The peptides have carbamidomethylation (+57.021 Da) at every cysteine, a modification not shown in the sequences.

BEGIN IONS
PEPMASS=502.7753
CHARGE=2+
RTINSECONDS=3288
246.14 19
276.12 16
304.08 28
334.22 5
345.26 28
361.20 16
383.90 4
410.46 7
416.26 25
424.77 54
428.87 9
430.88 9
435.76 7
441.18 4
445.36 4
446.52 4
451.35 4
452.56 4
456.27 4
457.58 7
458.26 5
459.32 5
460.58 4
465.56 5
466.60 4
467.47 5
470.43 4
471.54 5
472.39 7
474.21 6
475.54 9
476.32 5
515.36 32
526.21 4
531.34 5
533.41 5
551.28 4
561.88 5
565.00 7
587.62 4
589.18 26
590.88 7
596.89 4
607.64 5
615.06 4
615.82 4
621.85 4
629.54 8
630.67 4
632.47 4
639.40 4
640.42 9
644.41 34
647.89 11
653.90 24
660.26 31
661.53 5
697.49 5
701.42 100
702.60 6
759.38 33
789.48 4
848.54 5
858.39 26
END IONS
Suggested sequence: [Formyl]-GAFGEVAVVK
Assignment confidence: strong
Mods: formylation on the N-terminus | Formula: C46H73N11O14 | Theoretical neutral mass: 1003.5338 Da | Precursor error: +2.2 ppm | Share of listed intensity explained: 64% | Backbone bonds with an ion: 8 of 9 | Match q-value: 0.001 | Observed mass: 1003.536 Da | Order taken from the database: G1-A2
Labelled peaks: y2+ 246.14, a3+ 276.12, b3+ 304.08, y3+ 345.26, b4+ 361.20, y4+ 416.26, y8++ 424.77, y5+ 515.36, b6+ 589.18, y6+ 644.41, b7+ 660.26, y7+ 701.42, y7+ iso1 702.60, b8+ 759.38, y8+ 848.54, b9+ 858.39

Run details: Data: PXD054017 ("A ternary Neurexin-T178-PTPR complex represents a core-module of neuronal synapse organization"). Species in the dataset: Mus musculus and Rattus norvegicus. Sample conditions: material: brain membrane fraction; treatment: affinity purification with anti-XKR6; method: Orbitrap Elite, CID top10. Enzymatic digestion was performed using trypsin. Fragmentation method: CID. Fragment m/z values are accurate only to about 0.5.